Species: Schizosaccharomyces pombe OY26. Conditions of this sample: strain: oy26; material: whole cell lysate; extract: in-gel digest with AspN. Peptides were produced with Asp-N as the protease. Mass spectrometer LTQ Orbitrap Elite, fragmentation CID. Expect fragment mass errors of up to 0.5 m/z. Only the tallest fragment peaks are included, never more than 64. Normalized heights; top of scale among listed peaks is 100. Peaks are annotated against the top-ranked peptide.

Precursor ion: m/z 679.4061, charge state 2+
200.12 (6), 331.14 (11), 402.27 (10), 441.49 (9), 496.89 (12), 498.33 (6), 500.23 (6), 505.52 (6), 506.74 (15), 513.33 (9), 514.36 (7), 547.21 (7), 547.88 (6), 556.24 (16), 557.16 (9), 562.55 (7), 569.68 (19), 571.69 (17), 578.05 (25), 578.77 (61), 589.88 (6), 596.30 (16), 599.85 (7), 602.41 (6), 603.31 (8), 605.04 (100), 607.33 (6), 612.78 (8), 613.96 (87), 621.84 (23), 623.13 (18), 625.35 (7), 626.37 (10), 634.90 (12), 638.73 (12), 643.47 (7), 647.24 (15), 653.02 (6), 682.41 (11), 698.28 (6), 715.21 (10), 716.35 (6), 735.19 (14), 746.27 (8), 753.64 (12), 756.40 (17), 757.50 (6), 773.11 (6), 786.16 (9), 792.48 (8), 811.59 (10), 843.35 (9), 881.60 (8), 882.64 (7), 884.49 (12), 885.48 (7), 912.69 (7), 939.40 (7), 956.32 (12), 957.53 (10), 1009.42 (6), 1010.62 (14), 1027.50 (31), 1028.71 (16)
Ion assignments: [(331.14, "y3"), (402.27, "y4"), (506.74, "y9^2+"), (578.77, "b10^2+"), (613.96, "b11^2+"), (621.84, "y11^2+"), (625.35, "y6-18"), (643.47, "y6"), (698.28, "b6-17"), (715.21, "b6"), (716.35, "b6 isotope"), (756.40, "y7"), (757.50, "y7 isotope"), (843.35, "b7"), (884.49, "y8"), (885.48, "y8 isotope"), (939.40, "b8-17"), (956.32, "b8"), (1009.42, "b9-18"), (1027.50, "b9")]
Ranked matches:
* DTEKKIQIAKAL | 99%
Modified residues: none
Backbone bonds with an ion: 10 of 11
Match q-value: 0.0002
Protein's organism: Schizosaccharomyces pombe
Residues whose order the peaks leave open: T2-E3